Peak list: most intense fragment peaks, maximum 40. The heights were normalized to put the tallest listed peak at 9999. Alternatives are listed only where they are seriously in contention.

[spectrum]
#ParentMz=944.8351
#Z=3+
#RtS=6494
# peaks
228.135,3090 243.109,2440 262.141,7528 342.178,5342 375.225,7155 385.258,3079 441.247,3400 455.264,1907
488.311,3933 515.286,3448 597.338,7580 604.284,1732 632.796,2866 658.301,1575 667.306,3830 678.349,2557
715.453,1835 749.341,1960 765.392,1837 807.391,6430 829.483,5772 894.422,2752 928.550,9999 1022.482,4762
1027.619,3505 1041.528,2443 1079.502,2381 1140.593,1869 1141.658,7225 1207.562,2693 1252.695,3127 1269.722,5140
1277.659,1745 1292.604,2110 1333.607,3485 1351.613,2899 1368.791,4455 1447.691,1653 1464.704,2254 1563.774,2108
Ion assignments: 228.14 = int. VQ; 243.11 = int. QN; 262.14 = y_2; 342.18 = int. VQN; 375.23 = y_3; 441.25 = int. VQNV; 455.26 = int. IVQN; 488.31 = y_4; 515.29 = b_4; 604.28 = b_10²⁺; 632.80 = b_11²⁺; 667.31 = b_12-H2O²⁺; 678.35 = b_5; 807.39 = b_6; 829.48 = y_7; 894.42 = b_7; 928.55 = y_8; 1022.48 = b_8; 1027.62 = y_9; 1079.50 = b_9; 1141.66 = y_10; 1207.56 = b_10; 1252.70 = y_11-NH3; 1269.72 = y_11; 1277.66 = b_23-NH3²⁺; 1333.61 = b_12-H2O; 1351.61 = b_12; 1368.79 = y_12; 1464.70 = b_13; 1563.77 = b_14
Rank 1: K[Carbamidomethyl]SLEYESQGQGSIVQNVVNNLIIDK - moderate
Measured neutral mass: 2831.483 Da

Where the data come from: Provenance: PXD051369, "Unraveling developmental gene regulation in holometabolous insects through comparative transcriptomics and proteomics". The sample comes from Bombyx mori. Recorded for this sample: material: whole animal; time: pupa, day 3 post-pupation; stage: pupa. Protease for the digest: trypsin. These are HCD spectra acquired on Orbitrap Exploris 480.